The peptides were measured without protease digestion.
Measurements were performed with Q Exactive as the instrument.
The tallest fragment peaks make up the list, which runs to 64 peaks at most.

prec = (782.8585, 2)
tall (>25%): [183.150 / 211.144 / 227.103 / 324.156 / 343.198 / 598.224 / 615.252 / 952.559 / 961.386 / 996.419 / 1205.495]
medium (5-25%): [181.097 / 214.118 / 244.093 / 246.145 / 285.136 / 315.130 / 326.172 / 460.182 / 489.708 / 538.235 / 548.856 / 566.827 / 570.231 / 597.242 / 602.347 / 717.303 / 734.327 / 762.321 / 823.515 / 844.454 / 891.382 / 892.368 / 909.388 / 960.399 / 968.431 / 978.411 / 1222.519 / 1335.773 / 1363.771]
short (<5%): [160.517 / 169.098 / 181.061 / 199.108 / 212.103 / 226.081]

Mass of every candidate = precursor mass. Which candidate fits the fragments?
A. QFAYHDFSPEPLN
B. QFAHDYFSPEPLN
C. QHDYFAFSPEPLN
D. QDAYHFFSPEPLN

D, which is QDAYHFFSPEPLN. Compare the matched b and y ions: 6 for A, 6 for B, 6 for C and 9 for D.

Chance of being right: 99%
Ions assigned:
internal PL-CO	183.150
internal PE-CO	199.108
internal PL	211.144
b2-H2O	226.081
internal PE	227.103
b2	244.093
y2	246.145
internal HF	285.136
b3	315.130
internal PEP	324.156
y3-NH3	326.172
y3	343.198
b4-H2O	460.182
b8-H2O++	489.708
b9-H2O++	538.235
b5-H2O	597.242
b5-NH3	598.224
b5	615.252
a6	734.327
b6	762.321
b7-H2O	891.382
b7-NH3	892.368
b7	909.388
a8	968.431
b8-H2O	978.411
b8	996.419
b10-NH3	1205.495
b10	1222.519